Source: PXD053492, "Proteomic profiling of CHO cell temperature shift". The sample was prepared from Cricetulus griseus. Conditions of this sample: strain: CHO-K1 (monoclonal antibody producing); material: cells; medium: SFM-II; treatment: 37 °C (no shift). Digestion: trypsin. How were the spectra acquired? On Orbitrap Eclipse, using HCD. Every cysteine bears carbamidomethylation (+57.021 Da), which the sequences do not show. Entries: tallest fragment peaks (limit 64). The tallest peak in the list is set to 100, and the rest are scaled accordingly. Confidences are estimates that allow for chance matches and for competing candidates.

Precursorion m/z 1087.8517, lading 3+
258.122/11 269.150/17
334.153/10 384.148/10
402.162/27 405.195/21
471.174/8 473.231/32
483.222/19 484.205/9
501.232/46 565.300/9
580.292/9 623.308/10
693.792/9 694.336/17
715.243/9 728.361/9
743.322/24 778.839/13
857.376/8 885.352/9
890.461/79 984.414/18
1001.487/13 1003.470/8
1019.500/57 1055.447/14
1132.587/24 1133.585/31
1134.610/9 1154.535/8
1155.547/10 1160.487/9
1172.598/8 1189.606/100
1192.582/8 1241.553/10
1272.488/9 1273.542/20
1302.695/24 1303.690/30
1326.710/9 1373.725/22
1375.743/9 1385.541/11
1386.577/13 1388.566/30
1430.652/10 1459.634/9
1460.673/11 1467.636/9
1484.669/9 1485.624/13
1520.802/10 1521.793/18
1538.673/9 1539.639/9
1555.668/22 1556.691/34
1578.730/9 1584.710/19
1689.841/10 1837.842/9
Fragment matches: 258.12 internal AW, 334.15 internal WF, 384.15 b4-H2O, 402.16 b4, 405.20 internal AWF, 471.17 internal PEED, 483.22 b5-H2O, 484.21 b5-NH3, 501.23 b5, 623.31 y5, 694.34 y6, 715.24 internal PEEDED, 890.46 y8, 1001.49 y9-H2O, 1019.50 y9, 1132.59 y10, 1133.59 y10 isotope, 1172.60 y11-NH3, 1189.61 y11, 1272.49 b12, 1302.70 y12, 1303.69 y12 isotope, 1373.73 y13, 1467.64 b14-NH3, 1520.80 y14, 1521.79 y14 isotope, 1538.67 b15-NH3, 1555.67 b15, 1689.84 y15-NH3
Potential peptides:
- NTEGVPEEDEDGLVAWFALGIEPVAAEEFK: 90%
PTMs: none; Mass error: -2.1 ppm; Intensity explained: 60%; Backbone bonds with an ion: 13 of 29; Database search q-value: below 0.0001; Measured neutral mass: 3260.533 Da